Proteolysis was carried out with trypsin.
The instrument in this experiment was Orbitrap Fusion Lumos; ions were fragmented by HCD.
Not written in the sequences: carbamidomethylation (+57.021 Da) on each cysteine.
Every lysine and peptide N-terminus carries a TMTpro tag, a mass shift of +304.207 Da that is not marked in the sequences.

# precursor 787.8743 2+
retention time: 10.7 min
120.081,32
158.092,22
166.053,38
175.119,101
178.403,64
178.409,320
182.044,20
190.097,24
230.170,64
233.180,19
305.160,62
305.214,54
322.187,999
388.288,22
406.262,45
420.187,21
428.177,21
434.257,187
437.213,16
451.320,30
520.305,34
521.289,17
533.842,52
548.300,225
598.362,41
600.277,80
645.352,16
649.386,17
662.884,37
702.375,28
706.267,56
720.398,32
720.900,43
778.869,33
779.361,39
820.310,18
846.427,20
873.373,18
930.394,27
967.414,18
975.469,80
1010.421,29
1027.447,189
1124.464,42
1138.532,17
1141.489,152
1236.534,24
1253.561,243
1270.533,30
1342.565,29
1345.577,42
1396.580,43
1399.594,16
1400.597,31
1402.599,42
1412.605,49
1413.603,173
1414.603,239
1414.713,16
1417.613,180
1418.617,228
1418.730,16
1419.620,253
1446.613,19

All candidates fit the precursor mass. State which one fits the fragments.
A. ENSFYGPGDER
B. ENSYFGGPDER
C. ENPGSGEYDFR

It's C: ENPGSGEYDFR. The counts of b and y ions that match are 5 for A, 5 for B and 16 for C.

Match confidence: very strong, 99%
Ions assigned: 322.187 y2 | 1253.561 b9 | 548.300 b2 | 1027.447 y9 | 434.257 b1 | 1141.489 y10 | 175.119 y1 | 600.277 y4 | 975.469 b7 | 305.160 y2-NH3 | 305.214 tag ion | 406.262 a1 | 1124.464 y10-NH3 | 779.361 p-NH3^2+ | 520.305 a2 | 778.869 p-H2O^2+ | 120.081 immonium F | 1010.421 y9-NH3 | 702.375 b4 | 930.394 y8 | 1236.534 b9-NH3 | 158.092 y1-NH3 | 420.187 y3-NH3 | 428.177 internal PGSGE | 846.427 b6 | 873.373 y7 | 1138.532 b8 | 437.213 y3 | 645.352 b3